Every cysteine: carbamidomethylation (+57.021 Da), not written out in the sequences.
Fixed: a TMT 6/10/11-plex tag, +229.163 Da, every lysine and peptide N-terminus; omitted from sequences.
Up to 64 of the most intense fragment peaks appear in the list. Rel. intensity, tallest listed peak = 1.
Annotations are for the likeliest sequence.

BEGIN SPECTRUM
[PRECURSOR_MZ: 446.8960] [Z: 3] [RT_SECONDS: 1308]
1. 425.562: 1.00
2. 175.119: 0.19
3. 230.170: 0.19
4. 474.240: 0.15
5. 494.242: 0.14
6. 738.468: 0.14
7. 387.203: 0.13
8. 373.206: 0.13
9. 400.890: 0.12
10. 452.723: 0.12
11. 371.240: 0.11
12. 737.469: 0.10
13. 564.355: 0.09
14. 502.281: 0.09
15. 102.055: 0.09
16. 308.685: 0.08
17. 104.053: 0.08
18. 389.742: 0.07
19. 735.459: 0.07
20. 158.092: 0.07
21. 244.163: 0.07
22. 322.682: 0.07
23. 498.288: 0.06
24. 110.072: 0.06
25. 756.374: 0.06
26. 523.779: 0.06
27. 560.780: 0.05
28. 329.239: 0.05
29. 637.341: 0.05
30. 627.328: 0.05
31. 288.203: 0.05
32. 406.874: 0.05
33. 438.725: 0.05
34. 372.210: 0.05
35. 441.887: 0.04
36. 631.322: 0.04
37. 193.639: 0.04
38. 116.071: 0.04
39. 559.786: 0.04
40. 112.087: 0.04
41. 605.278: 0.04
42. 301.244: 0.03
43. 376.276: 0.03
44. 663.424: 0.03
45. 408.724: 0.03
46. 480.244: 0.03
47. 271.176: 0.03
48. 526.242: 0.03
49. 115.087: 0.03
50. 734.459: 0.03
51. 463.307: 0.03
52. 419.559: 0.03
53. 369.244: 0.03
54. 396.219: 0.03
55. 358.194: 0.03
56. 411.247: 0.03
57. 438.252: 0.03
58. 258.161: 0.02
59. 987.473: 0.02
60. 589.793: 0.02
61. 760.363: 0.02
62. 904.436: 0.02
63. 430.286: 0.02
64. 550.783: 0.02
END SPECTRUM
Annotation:
175.12 y1 +R
288.20 y2 +I
193.64 b1^2 +R
258.16 b2^2 +E
322.68 b3^2 +E
387.20 b4^2 +E
904.44 b5 +M
452.72 b5^2
526.24 b6^2 +M[+15.9949]
158.09 y1-NH3
271.18 y2-NH3
371.24 y3-CH4SO
502.28 y4-CH4SO
631.32 y5-CH4SO
760.36 y6-CH4SO
498.29 b2-NH3
627.33 b3-NH3
756.37 b4-NH3
987.47 b6-CH4SO
425.56 precursor-CH4SO^3
102.06 E immonium
104.05 M immonium
112.09 R-NH3 immonium
230.17 whole tag
Top candidate: REEEMM[+15.9949]IR [highly likely, 95%]
Error: +2.0 ppm; Bonds covered: 7 of 7; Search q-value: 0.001; Precursor neutral mass: 1337.666 Da

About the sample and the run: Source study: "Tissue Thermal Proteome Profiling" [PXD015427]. The analysed material came from Rattus norvegicus. Digested with trypsin. Precursors were fragmented using HCD; instrument: Q Exactive.